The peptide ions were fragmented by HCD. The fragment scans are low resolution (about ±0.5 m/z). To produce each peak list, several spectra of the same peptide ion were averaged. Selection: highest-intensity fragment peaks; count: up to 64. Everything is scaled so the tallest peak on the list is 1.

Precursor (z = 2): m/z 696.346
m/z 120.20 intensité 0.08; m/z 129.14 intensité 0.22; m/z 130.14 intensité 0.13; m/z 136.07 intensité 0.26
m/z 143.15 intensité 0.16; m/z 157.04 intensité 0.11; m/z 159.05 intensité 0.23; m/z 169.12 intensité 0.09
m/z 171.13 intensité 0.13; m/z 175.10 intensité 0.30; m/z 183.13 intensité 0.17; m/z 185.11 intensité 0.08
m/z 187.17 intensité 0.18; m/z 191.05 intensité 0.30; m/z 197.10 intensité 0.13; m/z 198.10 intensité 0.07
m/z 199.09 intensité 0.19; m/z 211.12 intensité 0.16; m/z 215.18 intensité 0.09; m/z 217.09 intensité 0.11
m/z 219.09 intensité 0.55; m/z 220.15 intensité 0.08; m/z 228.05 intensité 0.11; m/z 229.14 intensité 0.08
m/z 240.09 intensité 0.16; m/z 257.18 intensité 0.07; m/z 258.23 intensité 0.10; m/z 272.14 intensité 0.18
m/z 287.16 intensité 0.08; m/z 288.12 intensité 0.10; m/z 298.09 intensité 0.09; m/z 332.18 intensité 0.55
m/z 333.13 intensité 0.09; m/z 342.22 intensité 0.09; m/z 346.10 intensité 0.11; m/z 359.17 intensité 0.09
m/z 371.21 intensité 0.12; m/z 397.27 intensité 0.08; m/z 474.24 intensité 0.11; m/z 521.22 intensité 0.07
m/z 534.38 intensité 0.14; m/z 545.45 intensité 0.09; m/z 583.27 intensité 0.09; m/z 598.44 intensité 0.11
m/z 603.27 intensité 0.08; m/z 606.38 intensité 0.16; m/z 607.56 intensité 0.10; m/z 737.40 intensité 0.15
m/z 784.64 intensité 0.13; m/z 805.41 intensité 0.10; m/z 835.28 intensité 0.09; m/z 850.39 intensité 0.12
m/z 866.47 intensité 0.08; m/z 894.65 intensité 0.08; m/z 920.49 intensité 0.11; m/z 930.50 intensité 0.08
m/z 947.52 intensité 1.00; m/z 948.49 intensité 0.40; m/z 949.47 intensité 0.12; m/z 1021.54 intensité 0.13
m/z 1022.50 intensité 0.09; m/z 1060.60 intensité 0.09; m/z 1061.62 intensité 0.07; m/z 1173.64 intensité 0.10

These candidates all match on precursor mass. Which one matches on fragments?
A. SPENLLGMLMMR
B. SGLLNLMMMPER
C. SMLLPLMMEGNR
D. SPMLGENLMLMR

(C)

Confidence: 0.99
Peak identities: 157.04 (y1-18) | 175.10 (y1) | 191.05 (a2) | 219.09 (b2) | 272.14 (y2-17) | 332.18 (b3) | 346.10 (y3) | 474.24 (y8(2+)) | 606.38 (y5) | 737.40 (y6) | 850.39 (y7) | 947.52 (y8) | 948.49 (y8 iso1) | 1060.60 (y9) | 1061.62 (y9 iso1) | 1173.64 (y10)